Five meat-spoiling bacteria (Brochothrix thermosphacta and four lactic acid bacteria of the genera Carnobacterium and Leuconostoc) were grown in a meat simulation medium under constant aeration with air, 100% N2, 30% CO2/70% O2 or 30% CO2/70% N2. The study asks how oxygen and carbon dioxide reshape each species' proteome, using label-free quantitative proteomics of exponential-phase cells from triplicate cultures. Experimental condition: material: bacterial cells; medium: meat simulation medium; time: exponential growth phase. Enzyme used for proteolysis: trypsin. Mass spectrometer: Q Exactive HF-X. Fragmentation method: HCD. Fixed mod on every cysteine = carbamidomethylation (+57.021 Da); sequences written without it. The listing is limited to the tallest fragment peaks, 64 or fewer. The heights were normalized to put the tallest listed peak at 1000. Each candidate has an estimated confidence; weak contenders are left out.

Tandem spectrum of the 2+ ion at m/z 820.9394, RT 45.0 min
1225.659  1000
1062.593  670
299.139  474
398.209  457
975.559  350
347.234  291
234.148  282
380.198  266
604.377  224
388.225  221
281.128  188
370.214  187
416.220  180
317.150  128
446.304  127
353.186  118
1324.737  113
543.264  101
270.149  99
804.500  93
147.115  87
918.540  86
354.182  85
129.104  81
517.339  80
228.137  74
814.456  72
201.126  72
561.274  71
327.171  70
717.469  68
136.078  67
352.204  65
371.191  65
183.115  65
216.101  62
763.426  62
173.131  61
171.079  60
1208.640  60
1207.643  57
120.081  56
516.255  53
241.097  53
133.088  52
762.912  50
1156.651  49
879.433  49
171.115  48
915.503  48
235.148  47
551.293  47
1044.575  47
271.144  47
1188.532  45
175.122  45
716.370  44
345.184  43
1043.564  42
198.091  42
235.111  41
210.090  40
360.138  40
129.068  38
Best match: AGSTVYSGNSISAVISK
Chance of being right: 0.99
Mods: none
Formula: C70H117N19O26
Monoisotopic mass: 1639.8417 Da
Error: +13.7 ppm
Matched intensity: 70%
Backbone bonds with an ion: 14 of 16
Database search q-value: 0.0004
Observed mass: 1639.864 Da
Order not fixed by the main ion series: A1-G2, S10-I11
Marked peaks: b2 (129.07), y1-H2O (129.10), Y immonium (136.08), y1 (147.12), internal AV (171.12), internal TV-CO (173.13), internal TV-H2O (183.12), b3-H2O (198.09), internal TV (201.13), b3 (216.10), y2 (234.15), b4-H2O (299.14), b4 (317.15), internal GSTV (345.18), y3 (347.23), a5 (388.23), b5-H2O (398.21), b5 (416.22), y4 (446.30), y5 (517.34), b6-H2O (561.27), y6 (604.38), y8 (804.50), y9 (918.54), y10 (975.56), y11-H2O (1044.58), y11 (1062.59), y12-H2O (1207.64), y12-NH3 (1208.64), y12 (1225.66), y13 (1324.74)